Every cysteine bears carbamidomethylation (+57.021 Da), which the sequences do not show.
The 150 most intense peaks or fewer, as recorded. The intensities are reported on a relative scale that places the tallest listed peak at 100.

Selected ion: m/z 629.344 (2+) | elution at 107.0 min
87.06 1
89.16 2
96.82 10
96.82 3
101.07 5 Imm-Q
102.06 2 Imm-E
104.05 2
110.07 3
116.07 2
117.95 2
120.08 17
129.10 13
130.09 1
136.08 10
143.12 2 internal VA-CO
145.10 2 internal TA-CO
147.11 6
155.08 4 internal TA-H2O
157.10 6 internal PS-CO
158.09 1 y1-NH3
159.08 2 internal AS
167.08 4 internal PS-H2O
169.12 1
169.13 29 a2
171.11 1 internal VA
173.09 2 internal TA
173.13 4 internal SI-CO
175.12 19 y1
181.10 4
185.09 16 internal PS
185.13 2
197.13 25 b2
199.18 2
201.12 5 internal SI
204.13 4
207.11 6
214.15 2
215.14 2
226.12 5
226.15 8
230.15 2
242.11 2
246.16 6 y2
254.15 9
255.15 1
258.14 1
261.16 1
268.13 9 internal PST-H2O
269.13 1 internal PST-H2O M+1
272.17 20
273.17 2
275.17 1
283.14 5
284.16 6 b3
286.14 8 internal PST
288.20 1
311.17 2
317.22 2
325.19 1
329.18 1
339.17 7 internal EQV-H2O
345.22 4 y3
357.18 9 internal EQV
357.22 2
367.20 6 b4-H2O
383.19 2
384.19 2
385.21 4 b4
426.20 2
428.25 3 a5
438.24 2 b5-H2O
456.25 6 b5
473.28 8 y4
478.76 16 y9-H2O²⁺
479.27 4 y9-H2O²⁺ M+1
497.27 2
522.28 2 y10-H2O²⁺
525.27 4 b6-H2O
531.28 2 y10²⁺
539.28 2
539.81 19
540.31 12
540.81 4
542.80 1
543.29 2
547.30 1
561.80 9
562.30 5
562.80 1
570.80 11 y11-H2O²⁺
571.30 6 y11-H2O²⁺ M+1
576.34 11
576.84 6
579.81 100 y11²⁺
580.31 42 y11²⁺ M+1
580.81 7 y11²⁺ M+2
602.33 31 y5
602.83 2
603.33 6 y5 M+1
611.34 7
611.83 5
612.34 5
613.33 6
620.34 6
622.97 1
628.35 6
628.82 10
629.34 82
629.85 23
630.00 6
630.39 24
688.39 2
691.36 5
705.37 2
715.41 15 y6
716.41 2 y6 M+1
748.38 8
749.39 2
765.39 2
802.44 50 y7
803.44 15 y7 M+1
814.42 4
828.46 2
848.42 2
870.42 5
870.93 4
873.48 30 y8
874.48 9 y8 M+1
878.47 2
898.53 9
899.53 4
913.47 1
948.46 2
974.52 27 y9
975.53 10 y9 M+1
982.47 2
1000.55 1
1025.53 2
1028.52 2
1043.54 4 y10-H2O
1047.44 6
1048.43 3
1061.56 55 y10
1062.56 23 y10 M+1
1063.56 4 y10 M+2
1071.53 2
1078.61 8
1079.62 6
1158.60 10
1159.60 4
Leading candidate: VPSTASIEQVAR (confidence 0.99)
PTMs: none | Explained intensity: 56% | Cleavages seen: 11 of 11 | Order not fixed by the main ion series: none

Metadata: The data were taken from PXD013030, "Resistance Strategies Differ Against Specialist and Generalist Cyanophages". Sample conditions: organism: Synechococcus; treatment: uninfected. Enzymatic digestion was performed using trypsin. MS/MS on Q Exactive, fragmentation by HCD.